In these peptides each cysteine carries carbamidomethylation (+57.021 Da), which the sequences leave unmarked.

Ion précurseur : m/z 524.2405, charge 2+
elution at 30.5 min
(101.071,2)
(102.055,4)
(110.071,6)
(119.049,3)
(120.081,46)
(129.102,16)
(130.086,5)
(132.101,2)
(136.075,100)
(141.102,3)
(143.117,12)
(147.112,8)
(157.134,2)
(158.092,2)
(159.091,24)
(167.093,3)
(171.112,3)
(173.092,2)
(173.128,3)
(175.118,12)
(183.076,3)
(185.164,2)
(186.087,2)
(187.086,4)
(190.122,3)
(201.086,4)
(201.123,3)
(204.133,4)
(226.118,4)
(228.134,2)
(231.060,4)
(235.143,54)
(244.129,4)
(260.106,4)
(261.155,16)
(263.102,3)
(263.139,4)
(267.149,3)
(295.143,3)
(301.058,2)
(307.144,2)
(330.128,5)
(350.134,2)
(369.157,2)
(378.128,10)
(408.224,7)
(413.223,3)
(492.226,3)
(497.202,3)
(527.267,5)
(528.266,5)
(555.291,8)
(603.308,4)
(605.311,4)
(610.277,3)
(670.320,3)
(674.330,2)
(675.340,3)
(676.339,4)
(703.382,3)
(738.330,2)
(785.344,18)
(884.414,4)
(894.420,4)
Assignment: YVN[+0.9840]DFFNK
P(correct): 99%
Lower-ranked matches: -
Chemical formula: C50H66N10O15
Monoisotopic mass: 1046.4709 Da
Matched intensity: 64%
Source protein: Hepatocyte growth factor receptor (MET, P08581)
Taxon: Homo sapiens
Residues the ladder does not order: none
Marked peaks: 120.08: immonium F; 129.10: y(1)-H2O; 130.09: y(1)-NH3; 136.08: immonium Y; 147.11: y(1); 231.06: int. N[+0.9840]D; 235.14: a(2); 244.13: y(2)-NH3; 261.16: y(2); 263.10: int. DF; 263.14: b(2); 267.15: int. FF-CO; 295.14: int. FF; 330.13: int. VN[+0.9840]D; 378.13: int. N[+0.9840]DF; 408.22: y(3); 555.29: y(4); 670.32: y(5); 785.34: y(6); 884.41: y(7)

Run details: Source species: Homo sapiens. Note that fragmentation was by HCD.